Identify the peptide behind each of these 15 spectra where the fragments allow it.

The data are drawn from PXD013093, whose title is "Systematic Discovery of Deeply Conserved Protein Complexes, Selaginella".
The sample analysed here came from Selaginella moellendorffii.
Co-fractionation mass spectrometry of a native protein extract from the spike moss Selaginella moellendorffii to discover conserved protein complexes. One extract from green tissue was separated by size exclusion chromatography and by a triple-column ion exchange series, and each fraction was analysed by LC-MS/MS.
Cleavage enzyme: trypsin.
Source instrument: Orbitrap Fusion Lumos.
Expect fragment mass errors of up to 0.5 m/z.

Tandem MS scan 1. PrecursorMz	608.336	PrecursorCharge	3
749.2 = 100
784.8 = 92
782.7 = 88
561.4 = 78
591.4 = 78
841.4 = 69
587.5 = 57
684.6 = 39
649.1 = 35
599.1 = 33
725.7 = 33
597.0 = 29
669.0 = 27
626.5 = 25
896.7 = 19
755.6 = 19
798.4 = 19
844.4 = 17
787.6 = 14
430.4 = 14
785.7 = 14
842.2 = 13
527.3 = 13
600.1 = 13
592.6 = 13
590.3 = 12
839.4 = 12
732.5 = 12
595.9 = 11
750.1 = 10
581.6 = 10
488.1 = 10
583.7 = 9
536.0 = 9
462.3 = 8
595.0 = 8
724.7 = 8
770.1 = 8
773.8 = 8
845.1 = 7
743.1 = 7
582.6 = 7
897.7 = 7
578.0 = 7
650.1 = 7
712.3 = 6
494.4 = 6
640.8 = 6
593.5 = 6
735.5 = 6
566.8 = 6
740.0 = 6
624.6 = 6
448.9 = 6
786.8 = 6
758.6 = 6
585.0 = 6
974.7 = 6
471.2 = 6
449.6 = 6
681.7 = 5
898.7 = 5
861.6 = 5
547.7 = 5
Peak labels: 839.4 (y_7); 649.1 (y_12++); 684.6 (y_13++ +A); 749.2 (y_14++ +E); 784.8 (y_15++ +A); 841.4 (y_16++ +L); 561.4 (y_16+++); 527.3 (b_6); 782.7 (b_16++)
Suggested sequence: AALAEAGDLTAISELHIK
Confidence: probable, 90%
Modified residues: none
Molecular formula: C80H135N21O27
Calculated mass: 1821.9836 Da
Explained intensity: 42%

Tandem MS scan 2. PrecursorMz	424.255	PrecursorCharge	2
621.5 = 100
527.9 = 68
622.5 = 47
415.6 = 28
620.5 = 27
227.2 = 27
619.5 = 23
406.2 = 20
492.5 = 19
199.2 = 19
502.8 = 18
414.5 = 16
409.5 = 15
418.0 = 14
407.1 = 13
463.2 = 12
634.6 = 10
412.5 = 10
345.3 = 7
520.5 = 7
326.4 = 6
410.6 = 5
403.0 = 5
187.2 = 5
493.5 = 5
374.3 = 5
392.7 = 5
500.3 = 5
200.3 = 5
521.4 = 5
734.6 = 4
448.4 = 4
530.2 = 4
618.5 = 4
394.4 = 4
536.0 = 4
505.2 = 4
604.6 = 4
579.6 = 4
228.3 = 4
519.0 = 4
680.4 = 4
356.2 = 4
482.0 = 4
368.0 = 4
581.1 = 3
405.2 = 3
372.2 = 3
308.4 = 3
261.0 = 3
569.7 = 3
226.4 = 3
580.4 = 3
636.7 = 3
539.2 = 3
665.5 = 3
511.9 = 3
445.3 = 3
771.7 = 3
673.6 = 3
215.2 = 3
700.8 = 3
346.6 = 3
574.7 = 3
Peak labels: 345.3 (y_3 +AVR); 492.5 (y_4 +F); 621.5 (y_5 +E); 734.6 (y_6 +L); 227.2 (b_2 +LL); 356.2 (b_3 +E); 673.6 (b_6 +FAV); 199.2 (a_2); 415.6 (prec-H2O++); 493.5 (y_4 M+1); 622.5 (y_5 M+1)
Suggested sequence: LLEFAVR
Confidence: secure, 98%
Modified residues: none
Molecular formula: C40H66N10O10
Calculated mass: 846.4963 Da
Explained intensity: 39%

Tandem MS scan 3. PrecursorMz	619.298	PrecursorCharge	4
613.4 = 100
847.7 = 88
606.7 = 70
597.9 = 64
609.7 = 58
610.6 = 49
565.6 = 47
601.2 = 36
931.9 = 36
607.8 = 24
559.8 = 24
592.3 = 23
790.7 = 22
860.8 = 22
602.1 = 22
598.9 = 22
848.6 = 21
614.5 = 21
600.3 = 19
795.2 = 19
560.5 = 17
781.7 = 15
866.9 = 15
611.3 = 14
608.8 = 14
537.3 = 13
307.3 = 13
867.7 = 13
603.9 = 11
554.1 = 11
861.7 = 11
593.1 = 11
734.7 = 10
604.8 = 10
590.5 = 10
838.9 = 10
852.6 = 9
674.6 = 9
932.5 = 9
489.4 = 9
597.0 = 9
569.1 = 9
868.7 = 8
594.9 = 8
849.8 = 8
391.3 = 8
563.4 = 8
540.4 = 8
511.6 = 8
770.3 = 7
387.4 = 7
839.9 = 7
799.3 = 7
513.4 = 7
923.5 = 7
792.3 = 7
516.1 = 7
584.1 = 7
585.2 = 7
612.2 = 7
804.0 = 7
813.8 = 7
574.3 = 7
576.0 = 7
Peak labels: 516.1 (y_4); 613.4 (y_5 +P); 307.3 (y_5++); 537.3 (b_10++); 594.9 (b_11++ +D); 847.7 (b_15++); 565.6 (b_15+++); 597.9 (b_16+++ +P); 931.9 (b_17++ +A); 734.7 (y_19+++ or b_20+++); 614.5 (y_5 M+1)
Suggested sequence: SSVPHQHGKDDDEFNPAPELVR
Confidence: probable, 90%
Modified residues: none
Molecular formula: C106H160N32O37
Calculated mass: 2473.1622 Da
Explained intensity: 34%
Protein's organism: Selaginella moellendorffii

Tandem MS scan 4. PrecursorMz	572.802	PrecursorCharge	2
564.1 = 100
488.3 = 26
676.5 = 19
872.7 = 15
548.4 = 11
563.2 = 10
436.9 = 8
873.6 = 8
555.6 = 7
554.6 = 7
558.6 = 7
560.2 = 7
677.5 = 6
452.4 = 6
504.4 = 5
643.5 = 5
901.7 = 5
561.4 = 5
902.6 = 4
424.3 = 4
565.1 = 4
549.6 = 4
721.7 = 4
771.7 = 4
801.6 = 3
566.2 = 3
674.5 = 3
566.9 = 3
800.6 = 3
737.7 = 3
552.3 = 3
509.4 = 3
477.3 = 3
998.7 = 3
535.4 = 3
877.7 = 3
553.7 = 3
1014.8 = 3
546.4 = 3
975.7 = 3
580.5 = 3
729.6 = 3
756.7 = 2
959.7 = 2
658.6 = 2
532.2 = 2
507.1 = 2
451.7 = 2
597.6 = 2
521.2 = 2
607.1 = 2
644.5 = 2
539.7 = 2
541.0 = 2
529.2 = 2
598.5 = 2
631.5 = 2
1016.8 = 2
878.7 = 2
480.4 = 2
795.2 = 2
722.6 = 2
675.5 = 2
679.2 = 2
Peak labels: 477.3 (y_5); 548.4 (y_6 +A); 676.5 (y_8 +GA); 872.7 (y_10 +PV); 959.7 (y_11 +S); 658.6 (y_8-H2O); 452.4 (b_5-NH3); 580.5 (b_7-NH3); 564.1 (prec-H2O++); 549.6 (y_6 M+1); 677.5 (y_8 M+1); 873.6 (y_10 M+1)
Suggested sequence: QGSPVGAAAATSK
Confidence: secure, 99%
Modified residues: none
Molecular formula: C47H81N15O18
Calculated mass: 1143.5884 Da
Explained intensity: 47%

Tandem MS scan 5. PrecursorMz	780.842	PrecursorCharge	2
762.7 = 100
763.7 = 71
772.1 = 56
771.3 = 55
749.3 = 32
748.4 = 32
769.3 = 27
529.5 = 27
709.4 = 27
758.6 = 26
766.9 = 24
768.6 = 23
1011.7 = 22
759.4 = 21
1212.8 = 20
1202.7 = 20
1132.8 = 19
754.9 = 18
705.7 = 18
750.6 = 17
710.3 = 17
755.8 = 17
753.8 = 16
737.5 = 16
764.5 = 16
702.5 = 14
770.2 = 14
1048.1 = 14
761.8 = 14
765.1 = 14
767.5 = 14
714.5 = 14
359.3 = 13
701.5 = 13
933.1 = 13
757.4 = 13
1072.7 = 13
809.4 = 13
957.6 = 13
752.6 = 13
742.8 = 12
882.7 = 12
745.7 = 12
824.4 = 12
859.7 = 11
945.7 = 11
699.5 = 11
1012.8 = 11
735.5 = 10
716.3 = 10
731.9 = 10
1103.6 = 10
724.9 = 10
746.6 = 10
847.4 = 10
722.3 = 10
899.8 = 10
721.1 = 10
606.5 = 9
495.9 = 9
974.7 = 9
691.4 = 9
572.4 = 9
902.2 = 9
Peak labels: 359.3 (y_3 +IAR); 572.4 (y_5 +NV); 735.5 (y_6 +Y); 882.7 (y_7 +M[+15.9949]); 1011.7 (y_8 +E); 1212.8 (y_10 +SN); 737.5 (y_13++ +GGM[+15.9949]); 1103.6 (b_10); 1202.7 (b_11 +V); 809.4 (b_8-NH3); 772.1 (prec-H2O++); 1012.8 (y_8 M+1)
Suggested sequence: SGGM[+15.9949]SNEM[+15.9949]YNVIAR
Confidence: uncertain, 45%
Other possibilities: SGGM[+15.9949]SNEM[+15.9949]YNVLAR (uncertain, 45%)

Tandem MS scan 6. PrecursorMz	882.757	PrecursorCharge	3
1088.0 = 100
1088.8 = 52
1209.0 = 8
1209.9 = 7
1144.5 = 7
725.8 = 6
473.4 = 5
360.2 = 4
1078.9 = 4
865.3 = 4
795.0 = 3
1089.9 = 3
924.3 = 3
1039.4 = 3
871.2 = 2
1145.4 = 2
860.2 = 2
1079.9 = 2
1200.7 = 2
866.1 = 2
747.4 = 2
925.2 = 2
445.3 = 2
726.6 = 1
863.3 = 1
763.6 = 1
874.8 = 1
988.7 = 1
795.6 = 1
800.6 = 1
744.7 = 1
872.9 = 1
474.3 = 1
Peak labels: 795.0 (y_14++); 924.3 (y_16++ +EE); 1039.4 (y_18++ +TE); 1088.0 (y_19++ +P); 1144.5 (y_20++ +I); 1209.0 (y_21++ +E); 360.2 (b_3 +TEE); 473.4 (b_4 +I); 474.3 (b_4 M+1)
Suggested sequence: TEEIPTEEETPQVEDSKIEVESK
Confidence: probable, 90%
Modified residues: none
Molecular formula: C111H180N26O48
Calculated mass: 2645.2443 Da
Explained intensity: 56%
Protein's organism: Selaginella moellendorffii

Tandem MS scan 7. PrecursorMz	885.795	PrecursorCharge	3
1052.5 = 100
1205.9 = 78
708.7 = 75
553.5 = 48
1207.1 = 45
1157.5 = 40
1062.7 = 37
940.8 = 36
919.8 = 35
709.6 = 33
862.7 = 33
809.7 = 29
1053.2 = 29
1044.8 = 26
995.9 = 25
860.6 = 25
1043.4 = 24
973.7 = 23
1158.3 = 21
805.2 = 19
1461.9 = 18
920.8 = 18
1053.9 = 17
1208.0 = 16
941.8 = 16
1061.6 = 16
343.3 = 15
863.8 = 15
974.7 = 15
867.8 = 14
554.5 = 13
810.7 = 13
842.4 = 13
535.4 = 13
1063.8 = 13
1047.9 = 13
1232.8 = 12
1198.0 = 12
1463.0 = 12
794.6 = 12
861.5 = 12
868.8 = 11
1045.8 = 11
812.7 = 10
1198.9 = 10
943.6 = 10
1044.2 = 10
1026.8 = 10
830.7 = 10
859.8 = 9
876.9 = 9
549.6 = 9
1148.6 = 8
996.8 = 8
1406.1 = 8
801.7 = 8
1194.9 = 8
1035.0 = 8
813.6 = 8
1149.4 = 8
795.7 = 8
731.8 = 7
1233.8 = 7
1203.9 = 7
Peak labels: 343.3 (y_3 +VPK); 553.5 (y_5 +PI); 862.7 (y_8 +PVL); 919.8 (y_9 +G); 1047.9 (y_10 +Q); 1194.9 (y_11 +F); 842.4 (y_16++); 1061.6 (y_20++); 535.4 (b_5); 860.6 (b_8 +PEV); 973.7 (b_9 +L); 1232.8 (b_12 +STA); 1461.9 (b_14 +TQ); 731.8 (b_14++); 805.2 (b_15++ +F); 995.9 (b_19++); 1052.5 (b_20++ +L); 1157.5 (b_22++ +PI); 1198.0 (b_23-H2O++); 554.5 (y_5 M+1); 861.5 (b_8 M+1); 863.8 (y_8 M+1); 920.8 (y_9 M+1); 974.7 (b_9 M+1); 1233.8 (b_12 M+1); 1463.0 (b_14 M+1)
Suggested sequence: M[+15.9949]GDSQPEVLSTATQFQGPVLPIVPK
Confidence: probable, 90%
Modified residues: oxidation on M1
Molecular formula: C118H191N29O38S
Calculated mass: 2654.3626 Da
Explained intensity: 44%

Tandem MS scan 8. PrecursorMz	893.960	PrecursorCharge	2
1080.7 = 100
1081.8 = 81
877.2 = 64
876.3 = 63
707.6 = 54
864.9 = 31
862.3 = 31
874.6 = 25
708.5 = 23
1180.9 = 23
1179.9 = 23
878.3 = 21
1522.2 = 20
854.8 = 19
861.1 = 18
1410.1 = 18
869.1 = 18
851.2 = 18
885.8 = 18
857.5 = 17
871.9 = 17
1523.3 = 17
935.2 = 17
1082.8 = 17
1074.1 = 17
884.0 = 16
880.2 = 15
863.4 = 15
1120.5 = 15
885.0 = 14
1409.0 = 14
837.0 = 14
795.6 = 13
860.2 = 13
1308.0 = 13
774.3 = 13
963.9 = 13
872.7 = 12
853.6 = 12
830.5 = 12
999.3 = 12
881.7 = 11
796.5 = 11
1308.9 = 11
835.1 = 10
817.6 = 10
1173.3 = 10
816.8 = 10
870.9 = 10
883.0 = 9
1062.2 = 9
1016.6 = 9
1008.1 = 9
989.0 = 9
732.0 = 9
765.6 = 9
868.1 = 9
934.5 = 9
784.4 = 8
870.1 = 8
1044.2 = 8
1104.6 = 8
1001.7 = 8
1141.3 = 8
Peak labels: 854.8 (y_8); 1080.7 (y_10 +PE); 1179.9 (y_11 +V); 1409.0 (y_13 +TQ); 1522.2 (y_14 +L); 707.6 (b_6); 1308.0 (y_12 or b_12); 708.5 (b_6 M+1); 1081.8 (y_10 M+1); 1523.3 (y_14 M+1)
Suggested sequence: HQLTQVPETSSVSFAR
Confidence: probable, 90%
Modified residues: none
Molecular formula: C77H123N23O26
Calculated mass: 1785.9010 Da
Explained intensity: 30%

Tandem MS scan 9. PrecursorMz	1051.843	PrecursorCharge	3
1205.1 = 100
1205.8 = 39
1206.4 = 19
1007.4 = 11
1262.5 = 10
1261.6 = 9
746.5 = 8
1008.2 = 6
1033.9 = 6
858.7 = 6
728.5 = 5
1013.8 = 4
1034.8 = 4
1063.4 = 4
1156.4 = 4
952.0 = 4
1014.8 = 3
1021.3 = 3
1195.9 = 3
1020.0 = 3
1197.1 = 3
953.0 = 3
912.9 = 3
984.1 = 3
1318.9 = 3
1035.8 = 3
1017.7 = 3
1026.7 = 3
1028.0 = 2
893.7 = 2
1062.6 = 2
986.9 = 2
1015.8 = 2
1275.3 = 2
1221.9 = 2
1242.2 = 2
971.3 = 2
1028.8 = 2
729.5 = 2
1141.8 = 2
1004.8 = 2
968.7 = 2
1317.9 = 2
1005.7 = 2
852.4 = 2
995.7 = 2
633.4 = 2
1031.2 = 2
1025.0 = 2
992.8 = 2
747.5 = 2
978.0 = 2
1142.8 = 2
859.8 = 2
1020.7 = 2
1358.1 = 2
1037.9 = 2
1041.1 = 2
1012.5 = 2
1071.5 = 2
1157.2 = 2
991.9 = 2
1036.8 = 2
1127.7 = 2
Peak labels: 1007.4 (y_18++); 1205.1 (y_22++); 1261.6 (y_23++ +L); 1020.0 (b_20++)
Suggested sequence: SDDDSLLPGIQPAEPSTLTTFSPEEIEHK
Confidence: probable, 90%
Modified residues: none
Molecular formula: C137H213N33O52
Calculated mass: 3152.5037 Da
Explained intensity: 36%

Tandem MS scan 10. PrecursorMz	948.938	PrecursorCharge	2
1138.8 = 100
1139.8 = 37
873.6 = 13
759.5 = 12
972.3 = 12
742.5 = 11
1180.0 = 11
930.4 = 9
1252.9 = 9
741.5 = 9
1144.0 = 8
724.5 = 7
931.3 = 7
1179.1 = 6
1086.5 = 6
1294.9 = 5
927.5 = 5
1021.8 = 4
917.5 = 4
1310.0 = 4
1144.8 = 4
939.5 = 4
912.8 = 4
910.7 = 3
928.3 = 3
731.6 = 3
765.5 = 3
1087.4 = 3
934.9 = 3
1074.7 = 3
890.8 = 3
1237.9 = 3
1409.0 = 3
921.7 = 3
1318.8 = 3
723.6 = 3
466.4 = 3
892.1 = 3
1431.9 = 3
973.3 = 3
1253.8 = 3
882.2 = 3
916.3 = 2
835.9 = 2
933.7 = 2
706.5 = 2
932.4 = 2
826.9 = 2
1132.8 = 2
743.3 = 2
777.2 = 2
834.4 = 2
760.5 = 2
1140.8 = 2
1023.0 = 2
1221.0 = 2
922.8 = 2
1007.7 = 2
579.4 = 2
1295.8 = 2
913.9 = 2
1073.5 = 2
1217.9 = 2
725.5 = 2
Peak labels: 466.4 (y_4); 579.4 (y_5 +L); 765.5 (y_6 +W); 912.8 (y_7 +F); 1138.8 (y_9 +PE); 1237.9 (y_10 +V); 1294.9 (y_11 +G); 1409.0 (y_12 +N); 759.5 (b_7); 1132.8 (b_10 +PEF); 1318.8 (b_11 +W); 1431.9 (b_12 +L); 741.5 (b_7-H2O); 742.5 (b_7-NH3); 731.6 (a_7); 743.3 (b_7-NH3 M+1); 760.5 (b_7 M+1); 913.9 (y_7 M+1); 1139.8 (y_9 M+1); 1295.8 (y_11 M+1)
Suggested sequence: TEEENGVPEFWLTAM[+15.9949]K
Confidence: secure, 99%
Modified residues: oxidation on M15
Molecular formula: C84H125N19O29S
Calculated mass: 1895.8611 Da
Explained intensity: 54%

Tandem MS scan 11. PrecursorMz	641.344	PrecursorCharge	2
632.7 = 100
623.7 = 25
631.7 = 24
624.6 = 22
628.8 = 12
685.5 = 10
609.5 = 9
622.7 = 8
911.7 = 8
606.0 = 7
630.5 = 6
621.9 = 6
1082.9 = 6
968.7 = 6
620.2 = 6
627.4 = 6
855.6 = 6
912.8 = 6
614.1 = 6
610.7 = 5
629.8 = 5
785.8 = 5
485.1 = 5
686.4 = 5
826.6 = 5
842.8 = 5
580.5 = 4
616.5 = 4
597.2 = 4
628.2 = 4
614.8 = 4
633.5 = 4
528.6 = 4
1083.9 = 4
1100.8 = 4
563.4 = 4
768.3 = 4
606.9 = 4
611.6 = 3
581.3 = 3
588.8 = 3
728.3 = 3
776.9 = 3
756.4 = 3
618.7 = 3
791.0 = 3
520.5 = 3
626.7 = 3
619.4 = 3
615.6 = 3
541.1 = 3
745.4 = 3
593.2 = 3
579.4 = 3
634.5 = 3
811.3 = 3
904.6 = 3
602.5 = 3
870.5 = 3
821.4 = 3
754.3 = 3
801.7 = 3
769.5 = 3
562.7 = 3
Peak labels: 685.5 (y_6); 911.7 (y_8 +PE); 968.7 (y_9 +G); 579.4 (b_6-H2O); 580.5 (b_6-NH3); 904.6 (b_9-NH3); 632.7 (prec-H2O++); 686.4 (y_6 M+1); 912.8 (y_8 M+1)
Suggested sequence: QANGPEPNLTIK
Confidence: probable, 90%
Modified residues: none
Molecular formula: C55H92N16O19
Calculated mass: 1280.6725 Da
Explained intensity: 33%

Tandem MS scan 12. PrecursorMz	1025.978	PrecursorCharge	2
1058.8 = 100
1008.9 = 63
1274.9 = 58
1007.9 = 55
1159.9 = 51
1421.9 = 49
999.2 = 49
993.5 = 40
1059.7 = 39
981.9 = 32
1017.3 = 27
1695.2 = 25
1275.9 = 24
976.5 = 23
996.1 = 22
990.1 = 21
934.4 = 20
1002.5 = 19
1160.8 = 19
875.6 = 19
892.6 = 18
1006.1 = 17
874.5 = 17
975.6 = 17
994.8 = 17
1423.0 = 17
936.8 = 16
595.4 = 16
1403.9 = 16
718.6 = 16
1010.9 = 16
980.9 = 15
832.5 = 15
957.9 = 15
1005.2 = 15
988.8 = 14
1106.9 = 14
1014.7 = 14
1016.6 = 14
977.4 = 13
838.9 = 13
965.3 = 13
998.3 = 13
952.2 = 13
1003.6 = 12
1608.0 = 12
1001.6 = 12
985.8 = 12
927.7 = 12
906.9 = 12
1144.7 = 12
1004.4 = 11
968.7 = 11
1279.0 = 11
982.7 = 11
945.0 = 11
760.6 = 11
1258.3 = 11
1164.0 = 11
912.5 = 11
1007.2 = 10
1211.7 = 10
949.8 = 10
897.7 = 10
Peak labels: 718.6 (y_8); 832.5 (y_9 +N); 1058.8 (y_11 +PE); 1159.9 (y_12 +T); 1274.9 (y_13 +D); 1421.9 (y_14 +F); 1608.0 (y_15 +W); 897.7 (y_17++ +VS); 892.6 (b_7); 993.5 (b_8 +T); 1403.9 (y_14-H2O); 760.6 (b_6-NH3); 874.5 (b_7-H2O); 875.6 (b_7-NH3); 975.6 (b_8-H2O); 1017.3 (prec-H2O++); 1059.7 (y_11 M+1); 1160.8 (y_12 M+1); 1275.9 (y_13 M+1); 1423.0 (y_14 M+1)
Suggested sequence: QEVSWFDTPENSSGAIGAR
Confidence: secure, 99%
Modified residues: none
Molecular formula: C88H131N25O32
Calculated mass: 2049.9392 Da
Explained intensity: 43%

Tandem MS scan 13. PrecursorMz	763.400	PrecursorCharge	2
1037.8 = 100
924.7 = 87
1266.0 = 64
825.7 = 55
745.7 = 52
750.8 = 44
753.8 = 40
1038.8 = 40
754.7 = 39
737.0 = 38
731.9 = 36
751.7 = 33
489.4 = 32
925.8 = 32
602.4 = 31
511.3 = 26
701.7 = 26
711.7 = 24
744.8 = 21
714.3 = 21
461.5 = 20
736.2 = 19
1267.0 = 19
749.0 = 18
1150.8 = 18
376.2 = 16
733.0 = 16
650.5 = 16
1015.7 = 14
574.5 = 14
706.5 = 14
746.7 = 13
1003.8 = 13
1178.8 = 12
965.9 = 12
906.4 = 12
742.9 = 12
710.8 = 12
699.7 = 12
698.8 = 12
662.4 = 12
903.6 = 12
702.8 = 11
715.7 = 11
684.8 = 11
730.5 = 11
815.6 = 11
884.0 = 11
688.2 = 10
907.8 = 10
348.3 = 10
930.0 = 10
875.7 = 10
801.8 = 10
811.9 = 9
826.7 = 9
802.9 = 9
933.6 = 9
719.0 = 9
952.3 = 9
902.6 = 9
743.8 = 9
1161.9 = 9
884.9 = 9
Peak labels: 511.3 (y_4); 711.7 (y_6 +SL); 825.7 (y_7 +N); 924.7 (y_8 +V); 1037.8 (y_9 +I); 1150.8 (y_10 +I); 1266.0 (y_11 +D); 376.2 (b_3 +LM[+15.9949]D); 489.4 (b_4 +I); 602.4 (b_5 +I); 701.7 (b_6 +V); 815.6 (b_7 +N); 902.6 (b_8 +S); 1015.7 (b_9 +L); 1178.8 (b_10 +Y); 1161.9 (b_10-NH3); 461.5 (a_4); 574.5 (a_5); 348.3 (y_3 or a_3); 702.8 (b_6 M+1); 826.7 (y_7 M+1); 925.8 (y_8 M+1); 1038.8 (y_9 M+1); 1267.0 (y_11 M+1)
Suggested sequence: LM[+15.9949]DIIVNSLYSNK
Confidence: secure, 99%
Modified residues: oxidation on M2
Molecular formula: C67H112N16O22S
Calculated mass: 1524.7858 Da
Explained intensity: 50%

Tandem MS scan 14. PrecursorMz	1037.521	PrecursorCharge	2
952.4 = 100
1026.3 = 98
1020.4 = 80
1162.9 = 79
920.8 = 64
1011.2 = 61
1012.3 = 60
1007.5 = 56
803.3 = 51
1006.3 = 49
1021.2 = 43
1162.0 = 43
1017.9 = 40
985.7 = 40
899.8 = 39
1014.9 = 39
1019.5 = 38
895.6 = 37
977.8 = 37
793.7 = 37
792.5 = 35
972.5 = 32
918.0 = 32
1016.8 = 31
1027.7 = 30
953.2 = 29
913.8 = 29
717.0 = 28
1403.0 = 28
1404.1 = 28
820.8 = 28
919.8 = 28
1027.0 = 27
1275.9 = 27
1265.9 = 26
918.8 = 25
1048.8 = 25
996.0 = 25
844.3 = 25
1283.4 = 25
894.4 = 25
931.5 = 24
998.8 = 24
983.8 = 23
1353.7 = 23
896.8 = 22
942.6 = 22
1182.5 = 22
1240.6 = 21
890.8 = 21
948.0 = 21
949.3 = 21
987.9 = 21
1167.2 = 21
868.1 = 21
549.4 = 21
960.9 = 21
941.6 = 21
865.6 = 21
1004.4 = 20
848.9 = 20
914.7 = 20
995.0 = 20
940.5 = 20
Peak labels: 549.4 (y_5); 792.5 (y_8 +TAA); 920.8 (y_9 +Q); 1048.8 (y_10 +Q); 1162.0 (y_11 +L); 1403.0 (y_13 +QL); 913.8 (b_8); 895.6 (b_8-H2O); 1265.9 (b_11-NH3); 914.7 (b_8 M+1); 1404.1 (y_13 M+1)
Suggested sequence: ETEAQLQLLQQTAADAESK
Confidence: probable, 90%
Modified residues: none
Molecular formula: C86H144N24O35
Calculated mass: 2073.0226 Da
Explained intensity: 16%
Protein's organism: Selaginella moellendorffii

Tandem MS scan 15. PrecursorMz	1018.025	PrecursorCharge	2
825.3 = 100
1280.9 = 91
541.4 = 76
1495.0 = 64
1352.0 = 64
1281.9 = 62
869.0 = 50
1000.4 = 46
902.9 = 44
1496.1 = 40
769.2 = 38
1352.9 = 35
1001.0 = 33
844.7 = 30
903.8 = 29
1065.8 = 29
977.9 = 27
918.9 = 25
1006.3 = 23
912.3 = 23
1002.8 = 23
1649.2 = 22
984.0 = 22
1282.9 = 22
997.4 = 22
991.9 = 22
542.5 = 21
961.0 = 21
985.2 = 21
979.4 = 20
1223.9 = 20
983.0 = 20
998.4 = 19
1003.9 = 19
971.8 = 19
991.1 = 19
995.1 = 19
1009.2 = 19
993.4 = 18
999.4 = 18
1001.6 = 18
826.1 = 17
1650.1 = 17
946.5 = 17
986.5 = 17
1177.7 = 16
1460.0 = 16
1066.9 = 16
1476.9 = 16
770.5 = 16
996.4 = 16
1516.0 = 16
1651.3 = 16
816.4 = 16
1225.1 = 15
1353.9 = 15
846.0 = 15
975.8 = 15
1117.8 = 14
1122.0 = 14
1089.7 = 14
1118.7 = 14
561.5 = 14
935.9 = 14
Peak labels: 541.4 (y_5); 918.9 (y_8 +M[+15.9949]ET); 1065.8 (y_9 +F); 1223.9 (y_11 +SA); 1280.9 (y_12 +G); 1352.0 (y_13 +A); 1649.2 (y_16 +PSL); 825.3 (y_16++); 912.3 (y_18++ +SS); 1117.8 (b_12); 1495.0 (b_15 +M[+15.9949]ET); 1476.9 (b_15-H2O); 1009.2 (prec-H2O++); 542.5 (y_5 M+1); 1066.9 (y_9 M+1); 1281.9 (y_12 M+1); 1352.9 (y_13 M+1); 1496.1 (b_15 M+1); 1650.1 (y_16 M+1)
Suggested sequence: VLSSPSLAGSAFM[+15.9949]ETPPSIK
Confidence: probable, 90%
Modified residues: oxidation on M13
Molecular formula: C90H147N21O30S
Calculated mass: 2034.0343 Da
Explained intensity: 44%